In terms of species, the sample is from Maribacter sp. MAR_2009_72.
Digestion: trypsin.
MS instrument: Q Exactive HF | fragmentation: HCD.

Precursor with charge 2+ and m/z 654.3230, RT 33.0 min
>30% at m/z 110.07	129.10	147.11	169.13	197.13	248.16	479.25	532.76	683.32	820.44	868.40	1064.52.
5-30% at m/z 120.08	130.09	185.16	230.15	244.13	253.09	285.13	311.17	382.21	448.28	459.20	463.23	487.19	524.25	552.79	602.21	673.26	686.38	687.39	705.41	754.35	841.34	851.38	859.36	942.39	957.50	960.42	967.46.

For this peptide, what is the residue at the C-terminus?
K = lysine.

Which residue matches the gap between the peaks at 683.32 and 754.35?
The step is 71.03; alanine (A) has residue mass 71.04 and matches it.

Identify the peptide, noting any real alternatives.
SGVPVNAGYMNAK
Est. probability: 0.99

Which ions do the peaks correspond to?
m/z 129.10: y1-H2O
m/z 130.09: y1-NH3
m/z 147.11: y1
m/z 244.13: b3
m/z 311.17: int PVN
m/z 382.21: int PVNA
m/z 463.23: y4
m/z 524.25: y10-NH3^2+
m/z 532.76: y10^2+
m/z 683.32: y6
m/z 754.35: y7
m/z 851.38: y8-NH3
m/z 868.40: y8
m/z 967.46: y9
m/z 1064.52: y10

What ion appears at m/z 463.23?
The ion observed at m/z 463.23 is y4. It represents the last 4 residues (MNAK), charge 1+.

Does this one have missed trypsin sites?
Count: 0.

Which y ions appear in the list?
y1, y4, y6, y7, y8, y9 and y10.

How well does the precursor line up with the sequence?
Error in ppm: -1.9 (calculated m/z 654.3243).